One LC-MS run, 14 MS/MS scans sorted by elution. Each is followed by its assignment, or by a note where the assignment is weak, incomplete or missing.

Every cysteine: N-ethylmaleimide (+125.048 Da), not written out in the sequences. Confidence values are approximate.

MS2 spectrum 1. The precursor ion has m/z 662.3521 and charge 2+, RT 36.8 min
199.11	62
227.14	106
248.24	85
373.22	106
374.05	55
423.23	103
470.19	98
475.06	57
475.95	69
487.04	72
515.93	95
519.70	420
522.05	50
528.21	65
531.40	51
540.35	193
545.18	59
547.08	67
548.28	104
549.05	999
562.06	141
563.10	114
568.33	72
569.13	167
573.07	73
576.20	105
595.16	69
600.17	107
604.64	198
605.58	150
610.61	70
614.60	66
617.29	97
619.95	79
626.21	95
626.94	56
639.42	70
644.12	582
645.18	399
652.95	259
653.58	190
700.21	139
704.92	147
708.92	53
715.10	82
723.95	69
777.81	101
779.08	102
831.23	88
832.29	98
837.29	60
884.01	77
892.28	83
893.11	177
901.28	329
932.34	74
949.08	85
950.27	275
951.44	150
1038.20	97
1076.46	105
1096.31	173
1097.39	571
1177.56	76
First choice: LLFGNSESQVTK selected as M+1
Confidence in the match: probable, 85%
Lower-ranked matches: LLFGN[+0.9840]SESQVTK [outside chance, 10%]
A deamidated peptide is hard to tell from a heavier isotope of the unmodified one.
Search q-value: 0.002
Matched peaks (best match):
199.11	62	a2
227.14	106	b2
248.24	85	y2
373.22	106	?
374.05	55	?
423.23	103	?
470.19	98	?
475.06	57	?
475.95	69	?
487.04	72	?
515.93	95	?
519.70	420	?
522.05	50	?
528.21	65	b5-NH3
531.40	51	?
540.35	193	?
545.18	59	?
547.08	67	?
548.28	104	?
549.05	999	y10++
562.06	141	y5
563.10	114	?
568.33	72	?
569.13	167	?
573.07	73	?
576.20	105	?
595.16	69	?
600.17	107	?
604.64	198	?
605.58	150	?
610.61	70	?
614.60	66	?
617.29	97	?
619.95	79	?
626.21	95	?
626.94	56	?
639.42	70	?
644.12	582	?
645.18	399	?
652.95	259	parent-H2O++
653.58	190	?
700.21	139	?
704.92	147	?
708.92	53	?
715.10	82	?
723.95	69	?
777.81	101	?
779.08	102	?
831.23	88	b8-NH3
832.29	98	?
837.29	60	?
884.01	77	?
892.28	83	y8
893.11	177	?
901.28	329	?
932.34	74	y9-NH3
949.08	85	y9
950.27	275	?
951.44	150	?
1038.20	97	?
1076.46	105	?
1096.31	173	y10
1097.39	571	?
1177.56	76	?

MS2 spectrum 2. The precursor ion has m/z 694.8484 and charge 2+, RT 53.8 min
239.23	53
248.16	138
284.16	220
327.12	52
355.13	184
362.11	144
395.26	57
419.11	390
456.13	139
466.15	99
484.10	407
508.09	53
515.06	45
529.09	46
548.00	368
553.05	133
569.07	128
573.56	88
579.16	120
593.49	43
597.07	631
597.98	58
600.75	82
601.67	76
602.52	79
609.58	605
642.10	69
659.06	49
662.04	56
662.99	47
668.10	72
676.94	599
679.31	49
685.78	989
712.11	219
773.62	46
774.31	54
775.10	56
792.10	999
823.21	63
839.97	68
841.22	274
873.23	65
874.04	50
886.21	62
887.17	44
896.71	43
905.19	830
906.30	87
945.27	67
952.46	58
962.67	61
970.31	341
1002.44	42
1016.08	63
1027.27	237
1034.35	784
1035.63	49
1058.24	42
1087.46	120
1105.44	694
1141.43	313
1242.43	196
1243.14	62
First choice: GLLAQ[+0.9840]LDEEGNTK
Confidence in the match: secure, 99%
Lower-ranked matches: none
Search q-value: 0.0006
Matched peaks:
239.23	53	?
248.16	138	y2
284.16	220	b3
327.12	52	a4
355.13	184	b4
362.11	144	y3
395.26	57	?
419.11	390	y4
456.13	139	a5
466.15	99	b5-H2O
484.10	407	b5
508.09	53	?
515.06	45	?
529.09	46	?
548.00	368	y5
553.05	133	y10++
569.07	128	?
573.56	88	?
579.16	120	b6-H2O
593.49	43	?
597.07	631	b6
597.98	58	b6 13C
600.75	82	y11-H2O++
601.67	76	?
602.52	79	?
609.58	605	y11++
642.10	69	?
659.06	49	y6-H2O
662.04	56	?
662.99	47	?
668.10	72	?
676.94	599	y6
679.31	49	?
685.78	989	parent-H2O++
712.11	219	b7
773.62	46	?
774.31	54	y7-H2O
775.10	56	y7-NH3
792.10	999	y7
823.21	63	b8-H2O
839.97	68	?
841.22	274	b8
873.23	65	?
874.04	50	?
886.21	62	?
887.17	44	?
896.71	43	?
905.19	830	y8
906.30	87	y8 13C
945.27	67	?
952.46	58	b9-H2O
962.67	61	?
970.31	341	b9
1002.44	42	?
1016.08	63	?
1027.27	237	b10
1034.35	784	y9
1035.63	49	?
1058.24	42	?
1087.46	120	y10-H2O
1105.44	694	y10
1141.43	313	b11
1242.43	196	b12
1243.14	62	?

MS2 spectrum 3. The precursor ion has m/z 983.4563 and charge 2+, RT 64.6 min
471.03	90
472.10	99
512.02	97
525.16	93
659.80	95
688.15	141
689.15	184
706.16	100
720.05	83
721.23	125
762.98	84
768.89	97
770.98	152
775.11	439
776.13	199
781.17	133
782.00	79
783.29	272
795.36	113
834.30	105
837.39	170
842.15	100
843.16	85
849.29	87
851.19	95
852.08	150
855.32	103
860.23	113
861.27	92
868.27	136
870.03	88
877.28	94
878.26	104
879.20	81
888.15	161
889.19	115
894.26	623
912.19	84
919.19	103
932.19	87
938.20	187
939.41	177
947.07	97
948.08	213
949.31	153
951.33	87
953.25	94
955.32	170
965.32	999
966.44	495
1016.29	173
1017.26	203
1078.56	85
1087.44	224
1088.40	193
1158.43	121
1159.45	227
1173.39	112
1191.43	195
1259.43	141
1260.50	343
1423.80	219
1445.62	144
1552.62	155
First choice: ENGLEYTAAQISCANGAK selected as M+1
Confidence in the match: uncertain, 60%
Lower-ranked matches: ENGLEYTAAQ[+0.9840]ISCANGAK [outside chance, 30%]; ENGLEYTAAQISCAN[+0.9840]GAK [outside chance, 5%]
A deamidated peptide is hard to tell from a heavier isotope of the unmodified one.
Matched peaks (best match):
471.03	90	?
472.10	99	?
512.02	97	?
525.16	93	b5-H2O
659.80	95	?
688.15	141	y6 or b6-H2O
689.15	184	b6-NH3
706.16	100	b6
720.05	83	?
721.23	125	?
762.98	84	?
768.89	97	?
770.98	152	?
775.11	439	y7
776.13	199	y7 13C
781.17	133	?
782.00	79	?
783.29	272	?
795.36	113	?
834.30	105	?
837.39	170	?
842.15	100	?
843.16	85	?
849.29	87	?
851.19	95	?
852.08	150	?
855.32	103	?
860.23	113	b8-H2O
861.27	92	?
868.27	136	?
870.03	88	?
877.28	94	?
878.26	104	b8
879.20	81	?
888.15	161	y8
889.19	115	y8 13C
894.26	623	?
912.19	84	?
919.19	103	?
932.19	87	b9-NH3
938.20	187	?
939.41	177	?
947.07	97	?
948.08	213	?
949.31	153	?
951.33	87	?
953.25	94	?
955.32	170	?
965.32	999	?
966.44	495	?
1016.29	173	y9
1017.26	203	?
1078.56	85	?
1087.44	224	y10
1088.40	193	y10 13C
1158.43	121	y11
1159.45	227	?
1173.39	112	b11-NH3
1191.43	195	?
1259.43	141	y12 or b12-H2O
1260.50	343	b12-NH3
1423.80	219	?
1445.62	144	?
1552.62	155	?

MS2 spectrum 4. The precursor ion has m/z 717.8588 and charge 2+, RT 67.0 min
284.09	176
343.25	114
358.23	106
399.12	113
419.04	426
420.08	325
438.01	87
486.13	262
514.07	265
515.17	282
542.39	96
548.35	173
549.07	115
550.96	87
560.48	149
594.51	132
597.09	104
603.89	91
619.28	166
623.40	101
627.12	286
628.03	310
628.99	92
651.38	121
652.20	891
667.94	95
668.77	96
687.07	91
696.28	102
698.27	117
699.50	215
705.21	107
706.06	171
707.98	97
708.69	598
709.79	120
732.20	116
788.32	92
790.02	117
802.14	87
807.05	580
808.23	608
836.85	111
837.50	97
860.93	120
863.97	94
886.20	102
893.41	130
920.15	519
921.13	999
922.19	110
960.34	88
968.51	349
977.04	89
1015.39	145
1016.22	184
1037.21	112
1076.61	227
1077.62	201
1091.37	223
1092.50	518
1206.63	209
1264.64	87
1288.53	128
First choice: MPEGVLSTAEPFR selected as M+1
Confidence in the match: secure, 99%
Lower-ranked matches: none
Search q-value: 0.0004
Matched peaks:
284.09	176	?
343.25	114	?
358.23	106	?
399.12	113	?
419.04	426	y3
420.08	325	?
438.01	87	?
486.13	262	a5
514.07	265	b5
515.17	282	?
542.39	96	?
548.35	173	y4
549.07	115	?
550.96	87	?
560.48	149	?
594.51	132	?
597.09	104	?
603.89	91	?
619.28	166	y5
623.40	101	?
627.12	286	b6
628.03	310	?
628.99	92	?
651.38	121	?
652.20	891	y12++
667.94	95	?
668.77	96	?
687.07	91	?
696.28	102	b7-H2O
698.27	117	?
699.50	215	?
705.21	107	?
706.06	171	?
707.98	97	?
708.69	598	?
709.79	120	?
732.20	116	?
788.32	92	?
790.02	117	?
802.14	87	?
807.05	580	y7
808.23	608	?
836.85	111	?
837.50	97	?
860.93	120	?
863.97	94	?
886.20	102	b9
893.41	130	?
920.15	519	y8
921.13	999	?
922.19	110	?
960.34	88	?
968.51	349	?
977.04	89	?
1015.39	145	b10
1016.22	184	?
1037.21	112	?
1076.61	227	?
1077.62	201	?
1091.37	223	?
1092.50	518	?
1206.63	209	?
1264.64	87	?
1288.53	128	?

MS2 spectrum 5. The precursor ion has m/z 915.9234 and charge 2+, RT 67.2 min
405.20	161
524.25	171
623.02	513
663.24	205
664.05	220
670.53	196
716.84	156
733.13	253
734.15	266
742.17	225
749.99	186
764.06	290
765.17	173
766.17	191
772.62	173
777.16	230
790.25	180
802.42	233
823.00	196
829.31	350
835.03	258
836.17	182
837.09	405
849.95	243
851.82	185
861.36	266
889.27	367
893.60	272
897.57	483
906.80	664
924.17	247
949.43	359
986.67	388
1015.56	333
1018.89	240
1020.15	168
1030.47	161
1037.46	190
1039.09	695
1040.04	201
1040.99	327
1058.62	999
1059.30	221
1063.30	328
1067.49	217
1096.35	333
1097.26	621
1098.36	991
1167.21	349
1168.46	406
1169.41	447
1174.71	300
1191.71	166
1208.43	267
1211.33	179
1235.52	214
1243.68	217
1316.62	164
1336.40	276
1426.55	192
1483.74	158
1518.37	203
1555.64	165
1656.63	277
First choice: AQLSDFAGGFATEEETR selected as M+2
Confidence in the match: uncertain, 60%
Lower-ranked matches: none
Matched peaks:
405.20	161	y3
524.25	171	?
623.02	513	?
663.24	205	y5
664.05	220	?
670.53	196	?
716.84	156	?
733.13	253	b7
734.15	266	?
742.17	225	?
749.99	186	?
764.06	290	y6
765.17	173	y6 13C
766.17	191	?
772.62	173	?
777.16	230	?
790.25	180	b8
802.42	233	?
823.00	196	?
829.31	350	?
835.03	258	y7
836.17	182	?
837.09	405	?
849.95	243	?
851.82	185	?
861.36	266	?
889.27	367	?
893.60	272	?
897.57	483	?
906.80	664	?
924.17	247	?
949.43	359	?
986.67	388	?
1015.56	333	?
1018.89	240	?
1020.15	168	?
1030.47	161	?
1037.46	190	?
1039.09	695	y9
1040.04	201	y9 13C
1040.99	327	?
1058.62	999	?
1059.30	221	?
1063.30	328	?
1067.49	217	?
1096.35	333	y10
1097.26	621	?
1098.36	991	?
1167.21	349	y11
1168.46	406	?
1169.41	447	?
1174.71	300	?
1191.71	166	?
1208.43	267	?
1211.33	179	?
1235.52	214	?
1243.68	217	?
1316.62	164	?
1336.40	276	?
1426.55	192	?
1483.74	158	?
1518.37	203	?
1555.64	165	?
1656.63	277	?

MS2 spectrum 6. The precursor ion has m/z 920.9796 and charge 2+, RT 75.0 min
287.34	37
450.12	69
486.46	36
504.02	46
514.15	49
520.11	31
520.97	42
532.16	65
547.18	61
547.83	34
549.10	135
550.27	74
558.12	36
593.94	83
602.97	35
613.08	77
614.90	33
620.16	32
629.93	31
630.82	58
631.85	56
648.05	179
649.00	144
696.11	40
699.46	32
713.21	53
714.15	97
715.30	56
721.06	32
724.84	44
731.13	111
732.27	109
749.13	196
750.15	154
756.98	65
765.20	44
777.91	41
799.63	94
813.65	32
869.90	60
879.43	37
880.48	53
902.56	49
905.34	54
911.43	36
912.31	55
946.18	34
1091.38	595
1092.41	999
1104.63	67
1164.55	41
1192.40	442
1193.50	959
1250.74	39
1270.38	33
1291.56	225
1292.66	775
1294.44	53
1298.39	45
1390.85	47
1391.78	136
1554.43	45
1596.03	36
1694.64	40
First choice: TGQYVVTPDN[+0.9840]GTLTFVK
Confidence in the match: uncertain, 55%
Lower-ranked matches: TGQYVVTPDNGTLTFVK selected as M+1 [outside chance, 35%]
A deamidated peptide is hard to tell from a heavier isotope of the unmodified one.
Matched peaks (best match):
287.34	37	?
450.12	69	b4
486.46	36	?
504.02	46	?
514.15	49	?
520.11	31	?
520.97	42	?
532.16	65	b5-NH3
547.18	61	?
547.83	34	?
549.10	135	b5
550.27	74	?
558.12	36	?
593.94	83	?
602.97	35	?
613.08	77	?
614.90	33	?
620.16	32	a6
629.93	31	?
630.82	58	?
631.85	56	?
648.05	179	b6
649.00	144	?
696.11	40	?
699.46	32	?
713.21	53	?
714.15	97	?
715.30	56	?
721.06	32	?
724.84	44	?
731.13	111	b7-H2O
732.27	109	?
749.13	196	b7
750.15	154	?
756.98	65	?
765.20	44	y7
777.91	41	y14++
799.63	94	?
813.65	32	?
869.90	60	?
879.43	37	?
880.48	53	y8
902.56	49	?
905.34	54	?
911.43	36	?
912.31	55	?
946.18	34	?
1091.38	595	?
1092.41	999	y10
1104.63	67	?
1164.55	41	?
1192.40	442	?
1193.50	959	y11
1250.74	39	?
1270.38	33	?
1291.56	225	?
1292.66	775	y12
1294.44	53	?
1298.39	45	?
1390.85	47	?
1391.78	136	y13
1554.43	45	?
1596.03	36	?
1694.64	40	b16

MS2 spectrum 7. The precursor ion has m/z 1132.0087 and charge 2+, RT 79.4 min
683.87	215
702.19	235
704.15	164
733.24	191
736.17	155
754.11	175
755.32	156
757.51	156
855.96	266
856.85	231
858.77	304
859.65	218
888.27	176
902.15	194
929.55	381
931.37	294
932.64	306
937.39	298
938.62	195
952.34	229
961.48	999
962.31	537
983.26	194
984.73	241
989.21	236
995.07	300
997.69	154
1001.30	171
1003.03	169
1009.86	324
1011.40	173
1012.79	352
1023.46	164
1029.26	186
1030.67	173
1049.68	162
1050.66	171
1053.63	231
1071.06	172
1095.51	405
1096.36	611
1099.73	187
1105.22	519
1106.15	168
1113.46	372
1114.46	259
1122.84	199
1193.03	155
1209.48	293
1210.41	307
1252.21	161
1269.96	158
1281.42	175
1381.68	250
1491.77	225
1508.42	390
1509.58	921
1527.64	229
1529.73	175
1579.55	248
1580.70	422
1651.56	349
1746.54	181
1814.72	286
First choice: GYEVYAACAN[+0.9840]TGGFSEEQLK
Confidence in the match: outside chance, 30%
Lower-ranked matches: none
Matched peaks:
683.87	215	?
702.19	235	?
704.15	164	?
733.24	191	y6
736.17	155	?
754.11	175	?
755.32	156	?
757.51	156	?
855.96	266	?
856.85	231	?
858.77	304	?
859.65	218	?
888.27	176	?
902.15	194	?
929.55	381	?
931.37	294	?
932.64	306	?
937.39	298	y8
938.62	195	?
952.34	229	?
961.48	999	?
962.31	537	?
983.26	194	?
984.73	241	?
989.21	236	?
995.07	300	?
997.69	154	?
1001.30	171	?
1003.03	169	?
1009.86	324	?
1011.40	173	?
1012.79	352	?
1023.46	164	?
1029.26	186	?
1030.67	173	?
1049.68	162	?
1050.66	171	?
1053.63	231	?
1071.06	172	?
1095.51	405	y10
1096.36	611	?
1099.73	187	?
1105.22	519	?
1106.15	168	?
1113.46	372	?
1114.46	259	?
1122.84	199	parent-H2O++
1193.03	155	?
1209.48	293	?
1210.41	307	y11
1252.21	161	?
1269.96	158	?
1281.42	175	y12
1381.68	250	?
1491.77	225	?
1508.42	390	?
1509.58	921	y13
1527.64	229	?
1529.73	175	?
1579.55	248	?
1580.70	422	y14
1651.56	349	y15
1746.54	181	b16
1814.72	286	y16

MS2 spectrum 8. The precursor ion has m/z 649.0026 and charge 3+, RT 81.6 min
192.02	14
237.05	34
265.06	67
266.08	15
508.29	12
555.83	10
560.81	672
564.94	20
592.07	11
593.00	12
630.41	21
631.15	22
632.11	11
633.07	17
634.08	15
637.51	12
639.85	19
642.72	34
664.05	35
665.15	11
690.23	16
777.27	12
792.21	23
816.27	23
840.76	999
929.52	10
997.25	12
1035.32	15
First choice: YTPGFVHNVIYETYLK selected as M+1
Confidence in the match: probable, 90%
Lower-ranked matches: none
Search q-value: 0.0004
Matched peaks:
192.02	14	?
237.05	34	a2
265.06	67	b2
266.08	15	?
508.29	12	?
555.83	10	?
560.81	672	y14+++
564.94	20	b10++
592.07	11	?
593.00	12	?
630.41	21	?
631.15	22	y10-H2O++
632.11	11	?
633.07	17	?
634.08	15	?
637.51	12	?
639.85	19	?
642.72	34	parent-H2O+++
664.05	35	?
665.15	11	?
690.23	16	?
777.27	12	?
792.21	23	y13++
816.27	23	y6
840.76	999	y14++
929.52	10	?
997.25	12	?
1035.32	15	?

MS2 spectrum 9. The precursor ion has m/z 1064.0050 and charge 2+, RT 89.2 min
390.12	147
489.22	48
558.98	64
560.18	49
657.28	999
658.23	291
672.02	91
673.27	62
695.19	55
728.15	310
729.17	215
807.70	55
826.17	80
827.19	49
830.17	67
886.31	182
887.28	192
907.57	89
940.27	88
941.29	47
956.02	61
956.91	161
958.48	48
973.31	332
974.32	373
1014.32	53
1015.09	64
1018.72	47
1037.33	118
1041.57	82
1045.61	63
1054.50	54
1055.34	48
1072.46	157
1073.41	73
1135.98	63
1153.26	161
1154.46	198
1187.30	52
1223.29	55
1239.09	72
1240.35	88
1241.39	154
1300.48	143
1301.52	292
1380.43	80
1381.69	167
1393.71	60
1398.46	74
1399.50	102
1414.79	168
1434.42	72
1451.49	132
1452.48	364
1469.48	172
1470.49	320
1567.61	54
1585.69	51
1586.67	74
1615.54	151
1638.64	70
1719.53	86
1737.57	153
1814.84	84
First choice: GGVVCGDLCVSGTAPAVNTR selected as M+1
Confidence in the match: secure, 99%
Lower-ranked matches: none
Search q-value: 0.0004
Protein's organism: Mus musculus
Matched peaks:
390.12	147	y3
489.22	48	y4
558.98	64	?
560.18	49	y5
657.28	999	y6
658.23	291	y6 13C
672.02	91	?
673.27	62	?
695.19	55	b7-H2O
728.15	310	y7
729.17	215	?
807.70	55	?
826.17	80	b8
827.19	49	b8 13C
830.17	67	?
886.31	182	y9
887.28	192	?
907.57	89	y16++
940.27	88	?
941.29	47	?
956.02	61	?
956.91	161	y17++
958.48	48	?
973.31	332	y10
974.32	373	?
1014.32	53	?
1015.09	64	?
1018.72	47	?
1037.33	118	?
1041.57	82	?
1045.61	63	?
1054.50	54	?
1055.34	48	?
1072.46	157	y11
1073.41	73	y11 13C
1135.98	63	?
1153.26	161	b10
1154.46	198	?
1187.30	52	?
1223.29	55	?
1239.09	72	?
1240.35	88	b11
1241.39	154	?
1300.48	143	y12
1301.52	292	?
1380.43	80	b13-H2O
1381.69	167	?
1393.71	60	?
1398.46	74	b13
1399.50	102	?
1414.79	168	?
1434.42	72	?
1451.49	132	b14-H2O
1452.48	364	?
1469.48	172	b14
1470.49	320	?
1567.61	54	y15-H2O
1585.69	51	y15
1586.67	74	?
1615.54	151	?
1638.64	70	?
1719.53	86	?
1737.57	153	?
1814.84	84	?

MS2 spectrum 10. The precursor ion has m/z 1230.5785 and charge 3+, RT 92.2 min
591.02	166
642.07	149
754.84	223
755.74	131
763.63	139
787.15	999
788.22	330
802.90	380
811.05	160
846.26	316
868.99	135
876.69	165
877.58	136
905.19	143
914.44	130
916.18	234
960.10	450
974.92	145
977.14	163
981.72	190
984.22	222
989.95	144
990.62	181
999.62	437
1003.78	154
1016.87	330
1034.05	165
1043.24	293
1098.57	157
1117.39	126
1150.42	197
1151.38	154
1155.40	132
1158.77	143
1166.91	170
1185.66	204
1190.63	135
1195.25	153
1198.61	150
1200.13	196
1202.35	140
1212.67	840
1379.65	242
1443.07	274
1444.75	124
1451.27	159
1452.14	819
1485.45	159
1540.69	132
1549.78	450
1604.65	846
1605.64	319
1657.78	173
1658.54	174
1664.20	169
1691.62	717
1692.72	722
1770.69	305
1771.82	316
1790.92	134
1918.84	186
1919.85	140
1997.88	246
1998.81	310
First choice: AGMMHNLNDTDGSVTIIGAVSPQGGDFSEPVTQNTK selected as M+1
Confidence in the match: secure, 99%
Lower-ranked matches: none
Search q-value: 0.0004
Matched peaks:
591.02	166	y5
642.07	149	b6
754.84	223	?
755.74	131	?
763.63	139	?
787.15	999	y7
788.22	330	y7 13C
802.90	380	y15++
811.05	160	?
846.26	316	y16++
868.99	135	?
876.69	165	?
877.58	136	?
905.19	143	?
914.44	130	b18++
916.18	234	y8
960.10	450	y19++
974.92	145	?
977.14	163	?
981.72	190	?
984.22	222	b9
989.95	144	?
990.62	181	?
999.62	437	b20++
1003.78	154	?
1016.87	330	y20++
1034.05	165	b21-H2O++
1043.24	293	b21++
1098.57	157	?
1117.39	126	?
1150.42	197	y10
1151.38	154	y10 13C
1155.40	132	b23++
1158.77	143	?
1166.91	170	?
1185.66	204	?
1190.63	135	?
1195.25	153	?
1198.61	150	?
1200.13	196	b11
1202.35	140	?
1212.67	840	b25++
1379.65	242	y13
1443.07	274	?
1444.75	124	?
1451.27	159	?
1452.14	819	b29++
1485.45	159	?
1540.69	132	b31-H2O++
1549.78	450	b31++
1604.65	846	y15
1605.64	319	y15 13C
1657.78	173	b16
1658.54	174	?
1664.20	169	b33++
1691.62	717	y16
1692.72	722	y16 13C
1770.69	305	b17
1771.82	316	?
1790.92	134	y17
1918.84	186	y19
1919.85	140	y19 13C
1997.88	246	b20
1998.81	310	b20 13C

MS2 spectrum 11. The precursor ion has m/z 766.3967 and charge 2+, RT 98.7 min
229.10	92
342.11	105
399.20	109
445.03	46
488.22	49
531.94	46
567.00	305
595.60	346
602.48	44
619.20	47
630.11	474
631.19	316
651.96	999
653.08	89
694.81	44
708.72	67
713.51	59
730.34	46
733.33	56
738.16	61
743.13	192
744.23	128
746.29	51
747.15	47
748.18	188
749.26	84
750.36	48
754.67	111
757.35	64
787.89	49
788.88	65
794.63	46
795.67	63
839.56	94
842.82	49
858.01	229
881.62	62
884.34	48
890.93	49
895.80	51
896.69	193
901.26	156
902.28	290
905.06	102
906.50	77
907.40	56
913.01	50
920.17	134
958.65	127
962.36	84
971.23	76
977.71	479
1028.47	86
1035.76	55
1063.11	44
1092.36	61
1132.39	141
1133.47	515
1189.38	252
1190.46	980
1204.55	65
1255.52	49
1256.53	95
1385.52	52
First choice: DLIGPEYLPAWEK selected as M+1
Confidence in the match: secure, 99%
Lower-ranked matches: none
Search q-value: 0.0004
Matched peaks:
229.10	92	b2
342.11	105	b3
399.20	109	b4
445.03	46	y3-NH3
488.22	49	?
531.94	46	?
567.00	305	y9++
595.60	346	y10++
602.48	44	?
619.20	47	?
630.11	474	y5
631.19	316	?
651.96	999	y11++
653.08	89	?
694.81	44	?
708.72	67	?
713.51	59	?
730.34	46	?
733.33	56	?
738.16	61	?
743.13	192	y6
744.23	128	?
746.29	51	?
747.15	47	?
748.18	188	?
749.26	84	?
750.36	48	?
754.67	111	?
757.35	64	?
787.89	49	?
788.88	65	?
794.63	46	?
795.67	63	?
839.56	94	?
842.82	49	?
858.01	229	?
881.62	62	?
884.34	48	?
890.93	49	?
895.80	51	?
896.69	193	?
901.26	156	b8
902.28	290	?
905.06	102	?
906.50	77	?
907.40	56	?
913.01	50	?
920.17	134	?
958.65	127	?
962.36	84	?
971.23	76	?
977.71	479	?
1028.47	86	?
1035.76	55	?
1063.11	44	?
1092.36	61	?
1132.39	141	y9
1133.47	515	?
1189.38	252	y10
1190.46	980	?
1204.55	65	?
1255.52	49	b11
1256.53	95	?
1385.52	52	?

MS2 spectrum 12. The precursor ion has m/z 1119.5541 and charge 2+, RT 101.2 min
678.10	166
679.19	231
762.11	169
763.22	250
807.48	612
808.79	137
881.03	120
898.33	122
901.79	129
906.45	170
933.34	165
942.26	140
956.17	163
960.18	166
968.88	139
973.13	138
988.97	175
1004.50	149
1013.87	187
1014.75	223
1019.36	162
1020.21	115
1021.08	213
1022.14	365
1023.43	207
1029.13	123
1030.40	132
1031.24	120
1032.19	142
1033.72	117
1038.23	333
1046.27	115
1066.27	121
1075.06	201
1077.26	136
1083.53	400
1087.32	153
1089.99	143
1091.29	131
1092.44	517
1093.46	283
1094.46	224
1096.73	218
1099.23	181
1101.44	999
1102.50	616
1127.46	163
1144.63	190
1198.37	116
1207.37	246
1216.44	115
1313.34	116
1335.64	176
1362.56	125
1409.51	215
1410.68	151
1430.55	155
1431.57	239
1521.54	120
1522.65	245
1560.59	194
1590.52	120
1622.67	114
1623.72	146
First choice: TAVETLTGEELADVEFQEVR selected as M+2
Confidence in the match: favoured, 80%
Lower-ranked matches: none
Matched peaks:
678.10	166	?
679.19	231	?
762.11	169	?
763.22	250	?
807.48	612	y6
808.79	137	?
881.03	120	?
898.33	122	?
901.79	129	?
906.45	170	y7
933.34	165	?
942.26	140	?
956.17	163	?
960.18	166	?
968.88	139	?
973.13	138	?
988.97	175	?
1004.50	149	y8-NH3
1013.87	187	?
1014.75	223	?
1019.36	162	?
1020.21	115	?
1021.08	213	?
1022.14	365	?
1023.43	207	?
1029.13	123	?
1030.40	132	?
1031.24	120	?
1032.19	142	?
1033.72	117	?
1038.23	333	?
1046.27	115	?
1066.27	121	?
1075.06	201	?
1077.26	136	?
1083.53	400	?
1087.32	153	?
1089.99	143	?
1091.29	131	?
1092.44	517	y9
1093.46	283	y9 13C
1094.46	224	?
1096.73	218	?
1099.23	181	?
1101.44	999	?
1102.50	616	?
1127.46	163	?
1144.63	190	b11
1198.37	116	?
1207.37	246	?
1216.44	115	?
1313.34	116	?
1335.64	176	?
1362.56	125	?
1409.51	215	?
1410.68	151	?
1430.55	155	?
1431.57	239	?
1521.54	120	?
1522.65	245	?
1560.59	194	?
1590.52	120	?
1622.67	114	?
1623.72	146	?

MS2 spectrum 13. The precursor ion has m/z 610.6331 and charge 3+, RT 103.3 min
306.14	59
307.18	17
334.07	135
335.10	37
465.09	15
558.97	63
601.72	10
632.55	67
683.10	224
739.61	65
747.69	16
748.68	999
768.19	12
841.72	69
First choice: FWMTFGQEYLTHLR selected as M+1
Confidence in the match: probable, 90%
Lower-ranked matches: none
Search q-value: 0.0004
Matched peaks:
306.14	59	a2
307.18	17	?
334.07	135	b2
335.10	37	?
465.09	15	?
558.97	63	y9++
601.72	10	?
632.55	67	y10++
683.10	224	y11++
739.61	65	y12-H2O++
747.69	16	?
748.68	999	y12++
768.19	12	?
841.72	69	y13++

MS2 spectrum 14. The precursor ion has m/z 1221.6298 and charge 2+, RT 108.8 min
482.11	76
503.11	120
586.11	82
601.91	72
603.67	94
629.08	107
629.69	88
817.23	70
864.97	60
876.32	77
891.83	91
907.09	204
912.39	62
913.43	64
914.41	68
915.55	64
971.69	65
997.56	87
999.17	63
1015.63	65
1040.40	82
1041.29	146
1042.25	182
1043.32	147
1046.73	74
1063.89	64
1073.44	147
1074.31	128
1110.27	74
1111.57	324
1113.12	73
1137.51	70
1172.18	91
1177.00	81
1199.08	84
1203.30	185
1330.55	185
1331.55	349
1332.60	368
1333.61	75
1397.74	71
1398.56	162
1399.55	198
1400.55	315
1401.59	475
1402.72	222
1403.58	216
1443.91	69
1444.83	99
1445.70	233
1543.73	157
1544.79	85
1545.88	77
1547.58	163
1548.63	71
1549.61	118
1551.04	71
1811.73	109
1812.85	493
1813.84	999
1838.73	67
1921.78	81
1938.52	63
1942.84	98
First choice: VGDEVEPGDVIGTVQETIVVEQK selected as M+2
Confidence in the match: outside chance, 20%
Lower-ranked matches: VGDEVEPGDVIGTVQ[+0.9840]ETIVVEQK selected as M+1 [outside chance, 15%]; VGDEVEPGDVIGTVQETIVVEQ[+0.9840]K selected as M+1 [outside chance, 10%]
A deamidated peptide is hard to tell from a heavier isotope of the unmodified one.
Matched peaks (best match):
482.11	76	b5-H2O
503.11	120	y4
586.11	82	?
601.91	72	?
603.67	94	?
629.08	107	b6
629.69	88	?
817.23	70	?
864.97	60	?
876.32	77	?
891.83	91	?
907.09	204	?
912.39	62	?
913.43	64	?
914.41	68	?
915.55	64	?
971.69	65	?
997.56	87	b10
999.17	63	?
1015.63	65	?
1040.40	82	?
1041.29	146	?
1042.25	182	?
1043.32	147	?
1046.73	74	?
1063.89	64	?
1073.44	147	y9
1074.31	128	?
1110.27	74	b11
1111.57	324	?
1113.12	73	?
1137.51	70	?
1172.18	91	?
1177.00	81	?
1199.08	84	?
1203.30	185	?
1330.55	185	y12
1331.55	349	?
1332.60	368	?
1333.61	75	?
1397.74	71	?
1398.56	162	?
1399.55	198	?
1400.55	315	?
1401.59	475	?
1402.72	222	?
1403.58	216	?
1443.91	69	y13
1444.83	99	?
1445.70	233	?
1543.73	157	?
1544.79	85	?
1545.88	77	?
1547.58	163	?
1548.63	71	?
1549.61	118	?
1551.04	71	?
1811.73	109	y17
1812.85	493	?
1813.84	999	?
1838.73	67	b18
1921.78	81	?
1938.52	63	?
1942.84	98	?

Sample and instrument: Peptides were produced with trypsin as the protease. These are CID spectra acquired on Orbitrap Fusion Lumos. Low-resolution MS/MS; allow 0.5 m/z on fragment masses.